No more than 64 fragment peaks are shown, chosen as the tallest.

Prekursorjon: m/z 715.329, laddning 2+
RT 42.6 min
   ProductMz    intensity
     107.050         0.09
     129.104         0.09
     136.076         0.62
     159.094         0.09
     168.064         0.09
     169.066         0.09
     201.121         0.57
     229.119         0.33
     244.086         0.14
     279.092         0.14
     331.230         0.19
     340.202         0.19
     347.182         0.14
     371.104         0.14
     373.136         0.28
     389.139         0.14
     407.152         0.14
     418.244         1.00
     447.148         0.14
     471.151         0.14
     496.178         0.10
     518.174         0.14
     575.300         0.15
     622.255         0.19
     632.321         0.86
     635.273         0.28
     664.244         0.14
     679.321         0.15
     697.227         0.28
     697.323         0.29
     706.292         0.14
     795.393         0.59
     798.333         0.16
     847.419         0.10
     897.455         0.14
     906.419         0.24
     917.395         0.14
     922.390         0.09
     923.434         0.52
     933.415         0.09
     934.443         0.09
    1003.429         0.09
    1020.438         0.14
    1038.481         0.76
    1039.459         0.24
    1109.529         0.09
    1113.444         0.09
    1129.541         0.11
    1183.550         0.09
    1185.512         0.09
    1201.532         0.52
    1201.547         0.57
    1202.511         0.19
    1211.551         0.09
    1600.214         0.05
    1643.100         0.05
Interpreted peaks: 331.230 y_3, 575.300 y_5, 632.321 y_6, 795.393 y_7, 923.434 y_8, 1038.481 y_9, 1201.532 y_10, 229.119 b_2, 635.273 b_5, 798.333 b_6, 129.104 y_1-H2O, 906.419 y_8-NH3, 1183.550 y_10-H2O, 201.121 a_2, 373.136 internal-GEDA, 407.152 internal-YDQ, 136.076 imm Y
Possible identities:
1. DIYDQYGEDALK (50%)
2. DLYDQYGEDALK (50%)
The sequence fits with Ile and with Leu.
Precursor neutral mass: 1428.643 Da

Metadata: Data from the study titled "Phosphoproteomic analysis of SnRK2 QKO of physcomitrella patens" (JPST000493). Sample details: organism: Physcomitrella patens. The proteins underwent trypsin digestion. MS instrument: TripleTOF 5600.